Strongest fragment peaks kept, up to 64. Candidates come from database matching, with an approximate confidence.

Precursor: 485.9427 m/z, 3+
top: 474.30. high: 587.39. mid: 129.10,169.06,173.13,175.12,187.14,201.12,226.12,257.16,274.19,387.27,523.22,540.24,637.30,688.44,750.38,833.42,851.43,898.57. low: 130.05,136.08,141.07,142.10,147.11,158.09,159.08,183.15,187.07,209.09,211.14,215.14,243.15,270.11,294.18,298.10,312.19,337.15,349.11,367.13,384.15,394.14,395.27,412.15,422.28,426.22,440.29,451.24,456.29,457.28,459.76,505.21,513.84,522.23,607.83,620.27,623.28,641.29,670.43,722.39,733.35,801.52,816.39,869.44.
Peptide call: EGENKPLTISIVR
Match probability: 99%
Lower-ranked matches: none found
Modified residues: none | Formula: C63H110N18O21 | Theoretical neutral mass: 1454.8093 Da | Cleavages seen: 10 of 12 | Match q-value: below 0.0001 | Neutral mass: 1454.806 Da
Annotation: 175.12 [y1]; 274.19 [y2]; 387.27 [y3]; 474.30 [y4]; 587.39 [y5]; 688.44 [y6]; 801.52 [y7]; 898.57 [y8]; 513.84 [y9^2+]; 187.07 [b2]; 869.44 [b8]; 158.09 [y1-NH3]; 257.16 [y2-NH3]; 456.29 [y4-H2O]; 457.28 [y4-NH3]; 670.43 [y6-H2O]; 169.06 [b2-H2O]; 298.10 [b3-H2O]; 412.15 [b4-H2O]; 540.24 [b5-H2O]; 637.30 [b6-H2O]; 750.38 [b7-H2O]; 851.43 [b8-H2O]; 426.22 [b8-H2O^2+]; 159.08 [a2]; 173.13 [internal IS-CO]; 183.15 [internal PL-CO]; 187.14 [internal LT-CO]; 201.12 [internal IS]; 211.14 [internal PL]; 215.14 [internal LT]; 243.15 [internal NK]; 294.18 [internal PLT-H2O]; 312.19 [internal PLT]; 440.29 [internal KPLT]

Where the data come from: The study covers Sulfurospirillum multivorans and Sulfurospirillum cavolei NBRC 109482. The peptides result from digestion with trypsin. Instrument: Orbitrap Fusion, HCD.